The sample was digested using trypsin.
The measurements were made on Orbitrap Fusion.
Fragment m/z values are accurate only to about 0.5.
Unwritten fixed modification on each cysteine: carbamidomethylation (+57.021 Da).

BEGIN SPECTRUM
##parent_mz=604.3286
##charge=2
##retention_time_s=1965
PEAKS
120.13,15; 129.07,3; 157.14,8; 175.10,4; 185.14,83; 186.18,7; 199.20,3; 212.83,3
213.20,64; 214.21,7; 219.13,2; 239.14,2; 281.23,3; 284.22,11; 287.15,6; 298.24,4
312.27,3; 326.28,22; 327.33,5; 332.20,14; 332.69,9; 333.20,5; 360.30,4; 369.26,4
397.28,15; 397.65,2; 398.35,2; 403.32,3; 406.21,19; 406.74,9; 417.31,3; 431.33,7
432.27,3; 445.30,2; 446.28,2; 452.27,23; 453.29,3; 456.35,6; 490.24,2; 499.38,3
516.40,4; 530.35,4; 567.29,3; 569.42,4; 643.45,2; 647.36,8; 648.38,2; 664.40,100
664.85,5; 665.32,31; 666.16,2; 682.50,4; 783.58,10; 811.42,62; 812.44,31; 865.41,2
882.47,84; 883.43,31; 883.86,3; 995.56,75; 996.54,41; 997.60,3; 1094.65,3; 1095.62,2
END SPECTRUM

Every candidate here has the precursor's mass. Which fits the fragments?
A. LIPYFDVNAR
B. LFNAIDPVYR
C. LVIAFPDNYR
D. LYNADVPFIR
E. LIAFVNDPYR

Option C: LVIAFPDNYR.

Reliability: confident, 99%
Annotated peaks: y1 at 175.10 | y3 at 452.27 | y4 at 567.29 | y5 at 664.40 | y5++ at 332.69 | y6 at 811.42 | y6++ at 406.21 | y7 at 882.47 | y8 at 995.56 | y9 at 1094.65 | b2 at 213.20 | b3 at 326.28 | b4 at 397.28 | y1-H2O at 157.14 | y5-NH3 at 647.36 | y7-NH3 at 865.41 | a2 at 185.14 | a3 at 298.24 | a4 at 369.26 | a5 at 516.40 | immonium F at 120.13 | y3 isotope at 453.29 | y5-NH3 isotope at 648.38 | y6 isotope at 812.44 | y7 isotope at 883.43 | y8 isotope at 996.54 | y9 isotope at 1095.62